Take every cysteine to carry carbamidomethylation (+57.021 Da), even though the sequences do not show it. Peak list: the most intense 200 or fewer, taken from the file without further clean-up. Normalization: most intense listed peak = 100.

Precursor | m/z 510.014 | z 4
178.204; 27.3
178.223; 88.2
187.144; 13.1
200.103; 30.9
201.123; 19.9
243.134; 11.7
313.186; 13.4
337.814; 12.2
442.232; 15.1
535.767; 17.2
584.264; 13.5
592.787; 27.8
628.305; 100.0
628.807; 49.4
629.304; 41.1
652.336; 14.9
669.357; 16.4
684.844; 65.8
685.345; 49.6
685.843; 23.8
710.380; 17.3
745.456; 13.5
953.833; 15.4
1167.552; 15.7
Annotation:
535.767	y7^2
592.787	y8^2
628.305	y9^2
684.844	y10^2
200.103	b2
313.186	b3
442.232	b4
669.357	b6
1167.552	y8-17
584.264	y8-17^2
652.336	b6-17
243.134	int. IE
628.807	y9^2 13C
629.304	y9^2 13C2
685.345	y10^2 13C
685.843	y10^2 13C2
Possible identities:
1. AQIEQVIANCEHK[GG]NLR: probable
Mods: a diglycine remnant of ubiquitin on K13 | Intensity explained: 71% | Source protein: Nuclear pore complex protein Nup205 (NUP205, Q92621) | Position in protein: 1207-1222 | Organism: Homo sapiens | Observed mass: 2036.027 Da | Residues the ladder does not order: A1-Q2, Q5-V6, C10-R16

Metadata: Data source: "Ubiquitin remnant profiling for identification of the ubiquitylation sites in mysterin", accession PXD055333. This one is from Homo sapiens. Recorded for this sample: strain: HEK293T; material: cells; genotype: mysterin RING finger and ATPase mutant (H4014N/K2426A/K2775A) overexpression; extract: K-ε-GG ubiquitin remnant peptide enrichment. enzyme=trypsin. Instrument: Orbitrap Fusion Lumos; fragmentation: HCD.